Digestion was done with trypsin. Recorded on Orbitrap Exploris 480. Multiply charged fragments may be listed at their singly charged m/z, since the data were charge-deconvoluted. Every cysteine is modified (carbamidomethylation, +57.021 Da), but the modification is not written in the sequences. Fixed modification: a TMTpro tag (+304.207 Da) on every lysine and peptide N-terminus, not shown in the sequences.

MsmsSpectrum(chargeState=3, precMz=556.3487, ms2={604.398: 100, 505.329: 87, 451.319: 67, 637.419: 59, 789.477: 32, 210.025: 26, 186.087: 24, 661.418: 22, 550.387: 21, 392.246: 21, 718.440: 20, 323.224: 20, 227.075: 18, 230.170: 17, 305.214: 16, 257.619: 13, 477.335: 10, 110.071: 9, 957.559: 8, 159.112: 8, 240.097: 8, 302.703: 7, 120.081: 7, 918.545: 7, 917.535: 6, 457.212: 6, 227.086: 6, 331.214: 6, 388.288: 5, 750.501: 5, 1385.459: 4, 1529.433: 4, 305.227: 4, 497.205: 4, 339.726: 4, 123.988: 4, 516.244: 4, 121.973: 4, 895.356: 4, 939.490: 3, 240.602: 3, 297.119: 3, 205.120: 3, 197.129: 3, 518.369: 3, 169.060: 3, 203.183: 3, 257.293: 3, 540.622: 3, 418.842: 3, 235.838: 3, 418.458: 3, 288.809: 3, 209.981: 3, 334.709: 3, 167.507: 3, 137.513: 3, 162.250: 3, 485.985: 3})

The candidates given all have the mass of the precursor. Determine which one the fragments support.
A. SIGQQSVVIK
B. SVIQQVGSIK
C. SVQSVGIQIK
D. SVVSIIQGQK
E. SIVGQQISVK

SIVGQQISVK (E).

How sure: very high, 99%
Peak identities:
m/z 186.087: internal-GQ
m/z 305.214: tag ion
m/z 392.246: b1
m/z 451.319: y1
m/z 477.335: a2
m/z 505.329: b2
m/z 550.387: y2
m/z 604.398: b3
m/z 637.419: y3
m/z 661.418: b4
m/z 750.501: y4
m/z 789.477: b5
m/z 917.535: b6
m/z 918.545: b6 isotope